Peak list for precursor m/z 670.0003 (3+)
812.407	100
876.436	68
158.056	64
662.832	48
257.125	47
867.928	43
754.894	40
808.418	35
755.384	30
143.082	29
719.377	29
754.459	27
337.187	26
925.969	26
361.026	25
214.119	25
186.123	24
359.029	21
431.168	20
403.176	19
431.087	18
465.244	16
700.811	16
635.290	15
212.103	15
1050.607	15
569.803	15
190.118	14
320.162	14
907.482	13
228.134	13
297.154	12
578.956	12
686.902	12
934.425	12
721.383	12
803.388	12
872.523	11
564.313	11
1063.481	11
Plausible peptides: {"(+43.01)-NVQDAIADAEQRGEHALK": 0.90}
Calculated monoisotopic mass: 2006.9770 Da | Error: +1.0 ppm | Order not fixed by the main ion series: A7-D8, A9-K18
Peak assignments: b1 = 158.056, internal VQ = 228.134, b2 = 257.125, y10(2+) = 569.803, y12(2+) = 662.832, y13(2+) = 719.377, y14(2+) = 754.894, y15(2+) = 812.407, y16-NH3(2+) = 867.928, y16(2+) = 876.436, y17(2+) = 925.969

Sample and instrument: Taxon: Homo sapiens. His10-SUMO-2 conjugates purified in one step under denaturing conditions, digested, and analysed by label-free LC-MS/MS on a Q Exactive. Recorded for this sample: strain: U2OS; treatment: untreated; time: 0 h; extract: His10-SUMO-2 conjugate purification (denaturing). The protease used was trypsin. The data were collected using HCD fragmentation.